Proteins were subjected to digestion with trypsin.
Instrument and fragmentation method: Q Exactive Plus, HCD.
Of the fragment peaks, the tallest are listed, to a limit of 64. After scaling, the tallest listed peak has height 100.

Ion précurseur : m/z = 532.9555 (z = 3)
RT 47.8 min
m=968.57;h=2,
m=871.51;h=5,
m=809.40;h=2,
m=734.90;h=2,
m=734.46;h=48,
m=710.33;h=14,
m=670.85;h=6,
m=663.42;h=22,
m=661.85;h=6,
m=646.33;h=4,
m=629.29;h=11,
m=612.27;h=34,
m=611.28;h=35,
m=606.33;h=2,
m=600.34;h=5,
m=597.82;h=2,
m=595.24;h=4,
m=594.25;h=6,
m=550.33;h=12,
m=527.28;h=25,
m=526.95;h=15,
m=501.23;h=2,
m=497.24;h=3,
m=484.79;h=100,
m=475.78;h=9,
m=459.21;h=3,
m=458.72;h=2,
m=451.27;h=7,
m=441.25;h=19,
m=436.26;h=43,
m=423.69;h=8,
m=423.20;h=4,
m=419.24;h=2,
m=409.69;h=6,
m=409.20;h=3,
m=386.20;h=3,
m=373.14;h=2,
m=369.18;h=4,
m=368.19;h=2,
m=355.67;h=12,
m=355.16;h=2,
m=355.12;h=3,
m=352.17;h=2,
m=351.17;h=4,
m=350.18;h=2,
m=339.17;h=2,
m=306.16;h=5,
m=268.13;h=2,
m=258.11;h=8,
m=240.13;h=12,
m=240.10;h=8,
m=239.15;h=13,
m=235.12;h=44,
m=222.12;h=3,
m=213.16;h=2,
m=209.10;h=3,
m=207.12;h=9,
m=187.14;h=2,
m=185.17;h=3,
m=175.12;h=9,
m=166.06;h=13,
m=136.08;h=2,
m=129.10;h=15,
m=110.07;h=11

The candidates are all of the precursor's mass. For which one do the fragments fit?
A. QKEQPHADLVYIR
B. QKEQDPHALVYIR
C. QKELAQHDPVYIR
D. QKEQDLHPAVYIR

B, QKEQDPHALVYIR. b and y ion matches: 9 for A, 14 for B, 7 for C and 10 for D.

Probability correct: 0.99
Matched peaks: 175.12 y1, 451.27 y3, 550.33 y4, 663.42 y5, 734.46 y6, 871.51 y7, 436.26 y7(2+), 968.57 y8, 484.79 y8(2+), 606.33 y10(2+), 670.85 y11(2+), 734.90 y12(2+), 386.20 b3, 629.29 b5, 597.82 y10-NH3(2+), 661.85 y11-H2O(2+), 239.15 b2-H2O, 240.13 b2-NH3, 368.19 b3-H2O, 369.18 b3-NH3, 497.24 b4-NH3, 611.28 b5-H2O, 612.27 b5-NH3, 355.16 b6-NH3(2+), 423.20 b7-H2O(2+), 423.69 b7-NH3(2+), 458.72 b8-H2O(2+), 459.21 b8-NH3(2+), 646.33 b11-H2O(2+), 526.95 p-H2O(3+), 527.28 p-NH3(3+), 185.17 internal LV-CO, 207.12 internal PH-CO, 209.10 internal HA, 213.16 internal LV, 235.12 internal PH, 240.10 internal EQ-H2O, 258.11 internal EQ, 306.16 internal PHA, 355.12 internal EQD-H2O, 373.14 internal EQD, 419.24 internal PHAL, 501.23 internal KEQD, 110.07 Imm-H, 136.08 Imm-Y